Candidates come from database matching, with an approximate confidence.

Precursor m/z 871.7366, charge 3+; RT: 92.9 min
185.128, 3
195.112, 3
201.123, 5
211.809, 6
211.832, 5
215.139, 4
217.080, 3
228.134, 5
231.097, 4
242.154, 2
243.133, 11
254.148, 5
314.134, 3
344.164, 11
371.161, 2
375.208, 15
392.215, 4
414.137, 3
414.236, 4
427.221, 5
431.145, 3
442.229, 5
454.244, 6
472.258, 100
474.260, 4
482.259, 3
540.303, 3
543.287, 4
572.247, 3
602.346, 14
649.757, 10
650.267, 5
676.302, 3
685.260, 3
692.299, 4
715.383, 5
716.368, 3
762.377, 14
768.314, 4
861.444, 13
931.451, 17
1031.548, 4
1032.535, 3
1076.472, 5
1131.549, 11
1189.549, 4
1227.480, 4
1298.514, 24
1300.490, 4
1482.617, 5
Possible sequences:
1) IEQC[Carbamidomethyl]PHMSDEALASLSEATAPPMK [very likely]
Calculated mass: 2612.1921 Da
Intensity explained: 60%
Bonds covered: 9 of 23
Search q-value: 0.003
Measured neutral mass: 2612.188 Da
Residues the ladder does not order: I1-E2, Q3-E10, L12-A13, S14-L15, S16-E17, A18-T19, P22-K24
Annotated peaks: int AL (185.128) | int PP (195.112) | int SL (201.123) | a2 (215.139) | int SE (217.080) | b2 (243.133) | y3 (375.208) | y4-H2O (454.244) | y4 (472.258) | y5 (543.287) | b11(2+) (649.757) | b11(2+) M+1 (650.267) | y7 (715.383) | y9 (931.451) | y11 (1131.549) | b10 (1227.480) | b11 (1298.514) | b13 (1482.617)

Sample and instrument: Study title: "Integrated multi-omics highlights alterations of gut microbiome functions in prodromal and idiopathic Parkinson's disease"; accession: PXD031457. Sample details: organism: human gut metagenome; material: feces. Proteolysis was carried out with trypsin. Instrument | Q Exactive HF.